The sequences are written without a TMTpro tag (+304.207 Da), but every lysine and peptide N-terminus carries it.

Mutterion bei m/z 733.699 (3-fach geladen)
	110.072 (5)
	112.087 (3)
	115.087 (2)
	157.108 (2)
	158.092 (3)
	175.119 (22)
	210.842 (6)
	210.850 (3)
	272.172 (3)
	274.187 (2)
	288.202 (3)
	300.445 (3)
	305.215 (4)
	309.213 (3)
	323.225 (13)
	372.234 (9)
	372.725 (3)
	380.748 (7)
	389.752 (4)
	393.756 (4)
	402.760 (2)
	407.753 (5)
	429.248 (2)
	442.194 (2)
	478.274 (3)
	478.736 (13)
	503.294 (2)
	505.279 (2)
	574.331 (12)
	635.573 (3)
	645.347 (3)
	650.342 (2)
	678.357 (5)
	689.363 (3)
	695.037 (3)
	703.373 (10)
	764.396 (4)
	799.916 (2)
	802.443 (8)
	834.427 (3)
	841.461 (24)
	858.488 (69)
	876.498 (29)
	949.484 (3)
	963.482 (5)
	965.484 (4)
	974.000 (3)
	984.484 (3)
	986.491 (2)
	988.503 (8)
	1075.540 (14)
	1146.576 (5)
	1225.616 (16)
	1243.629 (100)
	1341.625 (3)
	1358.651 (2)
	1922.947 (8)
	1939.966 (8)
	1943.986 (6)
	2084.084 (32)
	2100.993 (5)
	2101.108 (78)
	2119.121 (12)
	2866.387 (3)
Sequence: RRGS[+79.9663]DPASGEVEASQLR [confident]
Modified residues: phosphorylation on S4 | Formula: C80[13C]7H149N28[15N]2O34P | Monoisotopic mass: 2198.0766 Da | Bond coverage: 12 of 16 | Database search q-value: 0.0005 | Source protein: Transmembrane protein 40 (TMEM40, Q8WWA1) | Species: Homo sapiens | Precursor neutral mass: 2198.075 Da | Order not fixed by the main ion series: R1-R2, G3-S4, G9-E10, S14-Q15
Peak labels: 1243.629 [y12]; 858.488 [b5-98]; 175.119 [y1]; 1225.616 [y12-18]; 1075.540 [y10]; 478.736 [b5^2]; 574.331 [y5]; 703.373 [y6]; 372.234 [b4-98^2]; 988.503 [y9]; 802.443 [y7]; 1146.576 [y11]; 764.396 [b12-98^2]; 305.215 [cleaved tag]; 309.213 [b2^2]; 158.092 [y1-17]; 478.274 [b6-98^2]; 288.202 [y2]; 112.087 [immonium R-17]; 1341.625 [y13-17]; 650.342 [b10-98^2]; 442.194 [internal PASGE]; 1358.651 [y13]; 503.294 [y4]; 157.108 [y1-18]; 799.916 [b13-98^2]

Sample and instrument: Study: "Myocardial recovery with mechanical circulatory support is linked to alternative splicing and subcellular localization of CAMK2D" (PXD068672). The sample was prepared from Homo sapiens. The sample: material: left ventricular myocardium. Digestion was done with trypsin. MS used: Q Exactive HF-X. Fragment m/z values are singly charged equivalents where a charge could be assigned, and as recorded otherwise.